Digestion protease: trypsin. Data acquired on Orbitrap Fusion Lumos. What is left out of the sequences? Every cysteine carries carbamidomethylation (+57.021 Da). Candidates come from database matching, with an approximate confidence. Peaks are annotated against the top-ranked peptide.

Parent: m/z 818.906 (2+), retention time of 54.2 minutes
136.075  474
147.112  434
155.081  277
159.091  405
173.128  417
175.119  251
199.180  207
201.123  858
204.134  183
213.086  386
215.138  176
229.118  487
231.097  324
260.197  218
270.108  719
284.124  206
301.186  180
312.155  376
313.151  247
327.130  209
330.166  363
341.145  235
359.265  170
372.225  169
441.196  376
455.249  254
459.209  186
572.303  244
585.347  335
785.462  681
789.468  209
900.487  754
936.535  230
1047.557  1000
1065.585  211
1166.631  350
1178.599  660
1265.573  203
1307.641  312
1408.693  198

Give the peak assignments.
147.11 y1 | 201.12 a2 | 213.09 int TE-H2O | 215.14 int LT | 229.12 b2 | 231.10 int TE | 312.16 b3-H2O | 330.17 b3 | 372.23 y3 | 441.20 b4-H2O | 459.21 b4 | 585.35 y5 | 785.46 y7 | 900.49 y8 | 1047.56 y9 | 1178.60 y10 | 1265.57 b11 | 1307.64 y11 | 1408.69 y12

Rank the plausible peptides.
DLTEMFN[+0.9840]SLGRPQK
Confidence: 99%